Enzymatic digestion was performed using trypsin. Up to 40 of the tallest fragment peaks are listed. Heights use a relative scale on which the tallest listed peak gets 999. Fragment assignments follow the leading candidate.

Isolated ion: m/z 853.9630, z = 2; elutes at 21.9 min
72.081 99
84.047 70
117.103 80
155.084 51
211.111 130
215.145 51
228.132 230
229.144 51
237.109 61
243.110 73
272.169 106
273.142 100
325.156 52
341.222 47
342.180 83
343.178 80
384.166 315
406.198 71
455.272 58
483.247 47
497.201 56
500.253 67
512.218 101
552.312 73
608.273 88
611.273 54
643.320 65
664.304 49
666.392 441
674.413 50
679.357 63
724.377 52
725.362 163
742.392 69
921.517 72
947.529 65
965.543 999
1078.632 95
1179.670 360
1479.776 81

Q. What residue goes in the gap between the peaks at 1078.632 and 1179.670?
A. The separation is 101.038, consistent with threonine (T) at residue mass 101.048.

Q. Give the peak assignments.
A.
272.17 → y2+ +PR
666.39 → y6+
965.54 → y9+ +PTT
1078.63 → y10+ +L
1179.67 → y11+ +T
1479.78 → y13+ +NW
228.13 → b2+ +VQ
342.18 → b3+ +N
742.39 → b6+ +WTL
455.27 → y4-NH3+
552.31 → y5-NH3+
947.53 → y9-H2O+
211.11 → b2-NH3+
325.16 → b3-NH3+
611.27 → b5-H2O+
724.38 → b6-H2O+
725.36 → b6-NH3+
243.11 → internal-QN
72.08 → imm V
84.05 → imm Q-NH3

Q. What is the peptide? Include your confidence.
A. VQNWTLPTTPPSLPR (99%)